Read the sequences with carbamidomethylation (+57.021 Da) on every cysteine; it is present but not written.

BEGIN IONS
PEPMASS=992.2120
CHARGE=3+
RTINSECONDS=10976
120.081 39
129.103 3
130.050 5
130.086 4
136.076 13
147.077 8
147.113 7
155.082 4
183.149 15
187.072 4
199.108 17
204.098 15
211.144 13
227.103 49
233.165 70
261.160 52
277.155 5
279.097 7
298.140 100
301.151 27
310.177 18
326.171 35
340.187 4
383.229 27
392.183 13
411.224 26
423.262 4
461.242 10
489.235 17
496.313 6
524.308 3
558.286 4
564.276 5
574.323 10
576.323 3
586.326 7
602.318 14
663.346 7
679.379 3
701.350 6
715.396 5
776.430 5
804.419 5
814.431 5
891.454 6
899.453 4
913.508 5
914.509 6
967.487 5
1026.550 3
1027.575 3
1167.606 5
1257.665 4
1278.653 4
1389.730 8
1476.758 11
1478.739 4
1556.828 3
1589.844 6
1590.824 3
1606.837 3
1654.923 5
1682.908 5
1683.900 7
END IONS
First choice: LFLPEAIPIDYLISPEHLVIDYIYK (confidence 99%)
Modifications: none | Formula: C146H220N28O38 | Explained intensity: 62% | Taxon: Proteus mirabilis | Observed mass: 2973.614 Da | Order taken from the database: L1-F2, L3-L12, E16-L18
Fragment assignments: 147.113 (y1) | 310.177 (y2) | 423.262 (y3) | 586.326 (y4) | 701.350 (y5) | 814.431 (y6) | 913.508 (y7) | 1389.730 (y11) | 1476.758 (y12) | 1589.844 (y13) | 261.160 (b2) | 1682.908 (b15) | 129.103 (y1-18) | 130.086 (y1-17) | 147.077 (y2-17(2+)) | 233.165 (a2) | 298.140 (int. PEA) | 326.171 (int. PID) | 340.187 (int. LPE) | 392.183 (int. IDY) | 411.224 (int. LPEA) | 489.235 (int. PIDY) | 602.318 (int. PIDYL) | 120.081 (Imm-F) | 136.076 (Imm-Y) | 914.509 (y7 isotope) | 1683.900 (b15 isotope)

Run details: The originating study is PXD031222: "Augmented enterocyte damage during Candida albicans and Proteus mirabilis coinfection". Species in the dataset: Candida albicans and Proteus mirabilis HI4320. Sample conditions: strain: HI4320; medium: KBM cell culture medium; treatment: none (unconditioned medium); time: 5 h. Proteins were proteolysed with trypsin. For these measurements the instrument was Q Exactive HF.